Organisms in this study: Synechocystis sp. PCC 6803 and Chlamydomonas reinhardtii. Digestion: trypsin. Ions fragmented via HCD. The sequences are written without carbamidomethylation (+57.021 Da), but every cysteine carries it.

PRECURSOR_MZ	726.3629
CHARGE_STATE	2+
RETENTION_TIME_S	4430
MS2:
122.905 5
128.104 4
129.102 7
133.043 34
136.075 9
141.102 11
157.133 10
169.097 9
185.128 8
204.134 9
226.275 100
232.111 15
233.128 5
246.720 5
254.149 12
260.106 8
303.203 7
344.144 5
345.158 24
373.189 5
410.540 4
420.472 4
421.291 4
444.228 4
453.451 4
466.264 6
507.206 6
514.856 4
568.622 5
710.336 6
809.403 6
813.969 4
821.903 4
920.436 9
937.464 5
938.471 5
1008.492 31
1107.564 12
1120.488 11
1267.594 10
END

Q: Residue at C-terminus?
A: Lysine (K).

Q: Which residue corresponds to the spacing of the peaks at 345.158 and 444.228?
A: It works out to 99.070, which fits valine (V) (residue mass 99.068).

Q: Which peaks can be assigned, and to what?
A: 204.134 [y2]; 303.203 [y3]; 466.264 [y4]; 710.336 [y6]; 809.403 [y7]; 937.464 [y8]; 1008.492 [y9]; 1107.564 [y10]; 1267.594 [y11]; 185.128 [b2]; 345.158 [b3]; 444.228 [b4]; 129.102 [y1-H2O]; 920.436 [y8-NH3]; 157.133 [a2]; 344.144 [int VDE]; 373.189 [int LCV]; 507.206 [int VDEY]; 133.043 [imm C(cam)]; 136.075 [imm Y]; 938.471 [y8 isotope]

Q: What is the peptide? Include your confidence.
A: ALCVAQVDEYVGK
Est. probability: 99%

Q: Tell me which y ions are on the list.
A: y2, y3, y4, y6, y7, y8, y9, y10 and y11.